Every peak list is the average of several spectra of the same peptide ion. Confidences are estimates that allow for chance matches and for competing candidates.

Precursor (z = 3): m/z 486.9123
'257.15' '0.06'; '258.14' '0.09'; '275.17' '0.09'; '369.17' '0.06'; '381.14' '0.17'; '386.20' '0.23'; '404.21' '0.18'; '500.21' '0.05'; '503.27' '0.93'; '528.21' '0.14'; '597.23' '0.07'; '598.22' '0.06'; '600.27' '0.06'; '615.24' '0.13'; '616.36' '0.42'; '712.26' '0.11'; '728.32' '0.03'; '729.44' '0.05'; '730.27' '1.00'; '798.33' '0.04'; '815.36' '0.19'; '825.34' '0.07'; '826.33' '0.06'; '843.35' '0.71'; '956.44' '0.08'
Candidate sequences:
1) DQHFSDLIVEQK (0.99)
Bond coverage: 8 of 11
Protein: Methionine S-methyltransferase (MMT1, Q8W519)
Peak annotations:
257.15  y2-H2O+
258.14  y2-NH3+
275.17  y2+
381.14  b3+
386.20  y3-H2O+
404.21  y3+
500.21  a4+
503.27  y4+
528.21  b4+
597.23  b5-H2O+
598.22  b5-NH3+
615.24  b5+
616.36  y5+
712.26  b6-H2O+
729.44  y6+
730.27  b6+
815.36  a7+
825.34  b7-H2O+
826.33  b7-NH3+
843.35  b7+
956.44  b8+

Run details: Organism of origin: Zea mays. Tandem mass spectra were obtained by CID.